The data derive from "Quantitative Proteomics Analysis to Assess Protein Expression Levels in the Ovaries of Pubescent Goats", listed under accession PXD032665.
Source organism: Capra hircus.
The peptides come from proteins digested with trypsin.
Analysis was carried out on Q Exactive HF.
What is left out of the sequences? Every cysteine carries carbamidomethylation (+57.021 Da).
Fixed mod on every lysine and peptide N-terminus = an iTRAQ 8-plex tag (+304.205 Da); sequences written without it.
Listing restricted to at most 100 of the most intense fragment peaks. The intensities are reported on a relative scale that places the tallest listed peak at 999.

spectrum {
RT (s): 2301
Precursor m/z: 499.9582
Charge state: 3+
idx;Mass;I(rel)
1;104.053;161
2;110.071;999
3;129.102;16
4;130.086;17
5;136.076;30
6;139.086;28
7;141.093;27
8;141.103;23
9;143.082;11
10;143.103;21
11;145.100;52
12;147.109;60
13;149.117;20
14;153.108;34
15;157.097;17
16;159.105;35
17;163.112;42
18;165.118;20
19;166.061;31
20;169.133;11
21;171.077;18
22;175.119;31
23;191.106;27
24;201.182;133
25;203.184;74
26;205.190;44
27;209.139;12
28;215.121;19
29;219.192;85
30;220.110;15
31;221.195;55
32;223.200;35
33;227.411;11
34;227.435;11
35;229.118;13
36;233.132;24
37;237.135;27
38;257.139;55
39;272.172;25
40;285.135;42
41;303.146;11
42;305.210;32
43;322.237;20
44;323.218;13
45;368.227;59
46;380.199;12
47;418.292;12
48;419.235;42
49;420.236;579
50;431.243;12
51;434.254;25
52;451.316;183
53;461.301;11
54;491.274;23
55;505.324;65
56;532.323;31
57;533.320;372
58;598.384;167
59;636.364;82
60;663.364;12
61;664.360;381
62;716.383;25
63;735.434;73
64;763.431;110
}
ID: DIMVHFK
Match probability: 95%
Chemical formula: C55[13C]14H112N16[15N]2O16S
Theoretical neutral mass: 1496.8635 Da
Bond coverage: 6 of 6
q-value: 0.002
Neutral mass: 1496.853 Da
What each peak is: [(451.32, "y1"), (598.38, "y2"), (735.43, "y3"), (368.23, "y3++"), (420.24, "b1"), (533.32, "b2"), (664.36, "b3"), (763.43, "b4"), (505.32, "a2"), (636.36, "a3"), (209.14, "internal VH-CO"), (237.14, "internal VH"), (257.14, "internal HF-CO"), (285.14, "internal HF"), (104.05, "imm(M)"), (110.07, "imm(H)"), (305.21, "intact tag")]